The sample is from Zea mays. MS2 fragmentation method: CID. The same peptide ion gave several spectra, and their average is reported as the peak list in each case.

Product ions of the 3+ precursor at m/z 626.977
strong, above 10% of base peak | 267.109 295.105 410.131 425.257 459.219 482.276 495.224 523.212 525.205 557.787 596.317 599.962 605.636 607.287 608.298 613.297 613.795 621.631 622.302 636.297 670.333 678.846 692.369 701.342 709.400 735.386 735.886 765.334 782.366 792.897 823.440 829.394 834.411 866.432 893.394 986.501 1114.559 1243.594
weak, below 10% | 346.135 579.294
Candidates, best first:
#1 M(ox)FDLIEQYNLNGHIR, probability 99%
Theoretical neutral mass: 1877.9094 Da; Bonds covered: 12 of 14; Protein match: Sucrose synthase 2 (SUS1, P49036)
Fragment assignments:
  267.11 a2
  295.11 b2
  346.14 b3-CH4SO
  410.13 b3
  425.26 y3
  459.22 b4-CH4SO
  482.28 y4
  495.22 a4
  523.21 b4
  557.79 y9^2
  579.29 y5-NH3
  596.32 y5
  605.64 p-CH4SO^3
  608.30 a5
  613.30 y10-H2O^2
  613.80 y10-NH3^2
  622.30 y10^2
  636.30 b5
  670.33 y11-NH3^2
  678.85 y11^2
  692.37 y6-NH3
  701.34 b6-CH4SO
  709.40 y6
  735.39 y12^2
  735.89 y12^2 iso1
  765.33 b6
  792.90 y13^2
  823.44 y7
  829.39 b7-CH4SO
  866.43 y14^2
  893.39 b7
  986.50 y8
  1114.56 y9
  1243.59 y10